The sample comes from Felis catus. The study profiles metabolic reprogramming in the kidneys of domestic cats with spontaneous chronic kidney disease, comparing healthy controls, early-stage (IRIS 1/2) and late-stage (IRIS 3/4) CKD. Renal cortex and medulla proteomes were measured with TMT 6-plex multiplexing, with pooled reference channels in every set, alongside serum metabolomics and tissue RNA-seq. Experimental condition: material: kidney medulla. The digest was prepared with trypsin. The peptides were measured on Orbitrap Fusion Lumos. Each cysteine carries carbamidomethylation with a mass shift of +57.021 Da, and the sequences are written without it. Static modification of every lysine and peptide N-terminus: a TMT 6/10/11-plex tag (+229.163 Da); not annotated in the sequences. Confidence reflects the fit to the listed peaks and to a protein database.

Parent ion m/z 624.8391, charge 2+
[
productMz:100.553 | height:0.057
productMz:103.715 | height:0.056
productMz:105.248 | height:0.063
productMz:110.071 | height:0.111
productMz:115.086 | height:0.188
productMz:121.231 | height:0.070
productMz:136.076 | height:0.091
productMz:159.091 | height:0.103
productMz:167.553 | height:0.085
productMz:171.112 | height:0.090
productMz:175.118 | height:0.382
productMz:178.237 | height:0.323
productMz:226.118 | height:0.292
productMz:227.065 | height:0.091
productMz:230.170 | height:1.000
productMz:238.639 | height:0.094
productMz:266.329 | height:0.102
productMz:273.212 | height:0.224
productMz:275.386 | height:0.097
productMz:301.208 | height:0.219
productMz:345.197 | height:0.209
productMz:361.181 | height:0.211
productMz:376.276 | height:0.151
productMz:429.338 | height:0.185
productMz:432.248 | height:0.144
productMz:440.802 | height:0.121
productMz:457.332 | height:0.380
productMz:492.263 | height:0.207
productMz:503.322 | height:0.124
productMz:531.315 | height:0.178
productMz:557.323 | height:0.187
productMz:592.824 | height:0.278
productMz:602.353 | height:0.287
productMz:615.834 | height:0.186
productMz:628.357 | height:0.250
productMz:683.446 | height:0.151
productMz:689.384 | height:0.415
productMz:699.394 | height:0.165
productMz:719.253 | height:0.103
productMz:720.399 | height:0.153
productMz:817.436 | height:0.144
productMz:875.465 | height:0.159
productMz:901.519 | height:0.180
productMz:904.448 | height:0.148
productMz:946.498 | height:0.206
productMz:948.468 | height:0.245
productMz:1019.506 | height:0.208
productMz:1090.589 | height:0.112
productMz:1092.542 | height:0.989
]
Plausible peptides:
1. AMVASWAQR - 99%
Modifications: only the fixed ones; Calculated mass: 1247.6648 Da; Intensity explained: 39%; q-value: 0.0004; Species: Felis catus; Order not shown by the fragments: none
Assigned peaks: 175.12 y1; 817.44 y7; 948.47 y8; 301.21 b1; 432.25 b2; 531.32 b3; 602.35 b4; 689.38 b5; 875.47 b6; 946.50 b7; 273.21 a1; 503.32 a3; 615.83 parent-H2O 2+; 159.09 imm. W; 230.17 whole tag